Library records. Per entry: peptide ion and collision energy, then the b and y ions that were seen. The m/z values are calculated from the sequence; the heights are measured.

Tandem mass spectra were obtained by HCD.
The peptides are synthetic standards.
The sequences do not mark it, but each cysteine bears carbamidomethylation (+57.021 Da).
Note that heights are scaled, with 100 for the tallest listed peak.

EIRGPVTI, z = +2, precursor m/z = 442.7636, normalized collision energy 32
132.102:62 y1
233.150:68 y2
243.134:1 b2
277.158:7 b5²⁺
377.216:2 b7²⁺
399.235:14 b3
456.257:12 b4
553.309:5 b5
642.393:12 y6
652.378:100 b6
753.425:43 b7

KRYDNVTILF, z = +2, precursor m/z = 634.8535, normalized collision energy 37
166.086:54 y1
279.170:67 y2
285.203:8 b2
339.172:8 b5²⁺
388.706:22 b6²⁺
439.230:33 b7²⁺
448.267:3 b3
495.772:18 b8²⁺
563.294:53 b4
677.337:60 b5
776.405:43 b6
877.453:100 b7
990.537:72 b8
1103.621:10 b9

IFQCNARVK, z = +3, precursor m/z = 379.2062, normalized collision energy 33
147.113:36 y1
246.181:8 y2
261.160:4 b2
294.185:4 y5²⁺
374.200:6 y6²⁺
402.282:10 y3
438.229:9 y7²⁺
473.319:18 y4
495.253:4 b8²⁺
511.764:14 y8²⁺
587.362:44 y5
747.393:100 y6
875.452:11 y7

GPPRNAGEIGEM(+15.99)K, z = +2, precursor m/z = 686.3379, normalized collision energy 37
147.113:22 y1
155.081:11 b2
294.148:33 y2
390.193:6 b8²⁺
408.235:6 b4
423.191:2 y3
446.735:4 b9²⁺
475.246:7 b10²⁺
480.212:12 y4
522.278:5 b5
539.767:7 b11²⁺
593.315:10 b6
650.337:8 b7
779.379:100 b8
892.464:31 b9
949.485:34 b10
1078.528:80 b11
1217.594:2 y11

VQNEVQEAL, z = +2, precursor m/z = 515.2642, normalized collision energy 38
132.102:99 y1
203.139:45 y2
228.134:57 b2
342.177:27 b3
471.220:100 b4
570.288:35 b5
698.347:12 b6
827.389:7 b7

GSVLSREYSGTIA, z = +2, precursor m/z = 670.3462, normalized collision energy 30
145.061:2 b2
203.139:45 y2
244.129:14 b3
304.187:2 y3
357.213:6 b4
444.245:2 b5
446.730:3 b8²⁺
490.246:4 b9²⁺
518.757:4 b10²⁺
569.280:14 b11²⁺
600.346:6 b6
625.822:1 b12²⁺
729.389:9 b7
892.452:26 b8
896.447:3 y8
979.484:19 b9
983.479:19 y9
1036.506:20 b10
1096.563:12 y10
1137.553:100 b11
1250.638:2 b12

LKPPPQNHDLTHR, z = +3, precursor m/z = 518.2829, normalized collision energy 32
175.119:8 y1
242.186:12 b2
312.178:2 y2
413.226:4 y3
510.752:2 y8²⁺
526.310:9 y4
559.279:39 y9²⁺
607.805:98 y10²⁺
641.337:5 y5
656.331:100 y11²⁺
778.395:3 y6
892.438:4 y7
1020.497:1 y8
1117.550:14 y9
1214.603:2 y10

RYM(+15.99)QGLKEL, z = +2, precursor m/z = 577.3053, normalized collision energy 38
132.102:15 y1
261.145:3 y2
298.136:11 b4²⁺
320.172:5 b2
326.647:19 b5²⁺
389.239:18 y3
467.207:15 b3
511.758:24 b8²⁺
595.266:9 b4
652.287:58 b5
765.371:100 b6
893.466:10 b7
1022.509:1 b8

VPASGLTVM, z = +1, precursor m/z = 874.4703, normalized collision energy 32
150.058:5 y1
197.128:70 b2
249.127:19 y2
268.166:44 b3
350.174:9 y3
355.198:53 b4
412.219:72 b5
463.258:5 y4
525.303:91 b6
607.312:5 y6
626.351:100 b7
725.419:35 b8
775.402:49 y8

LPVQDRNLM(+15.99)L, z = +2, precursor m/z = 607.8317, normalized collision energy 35
132.102:7 y1
211.144:42 b2
279.137:20 y2
310.213:7 b3
392.221:2 y3
412.225:39 b7²⁺
438.271:3 b4
468.767:8 b8²⁺
502.763:3 y8²⁺
542.284:7 b9²⁺
551.290:42 y9²⁺
662.365:13 y5
709.399:3 b6
777.392:29 y6
823.442:36 b7
905.451:100 y7
936.526:9 b8
1004.519:65 y8
1083.562:2 b9
1101.572:24 y9

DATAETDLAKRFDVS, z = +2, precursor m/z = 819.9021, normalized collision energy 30
187.071:37 b2
288.119:60 b3
359.156:23 b4
468.269:3 y8²⁺
488.199:20 b5
525.783:3 y9²⁺
576.306:23 y10²⁺
586.799:7 b11²⁺
589.246:10 b6
623.315:37 y5
640.828:23 y11²⁺
660.333:13 b12²⁺
676.346:47 y12²⁺
704.273:10 b7
717.847:100 b13²⁺
726.870:60 y13²⁺
751.410:37 y6
762.389:33 y14²⁺
767.381:30 b14²⁺
817.357:7 b8
822.447:50 y7
935.531:53 y8
1050.558:47 y9
1151.605:83 y10
1172.591:7 b11
1280.648:50 y11
1351.685:30 y12
1452.733:7 y13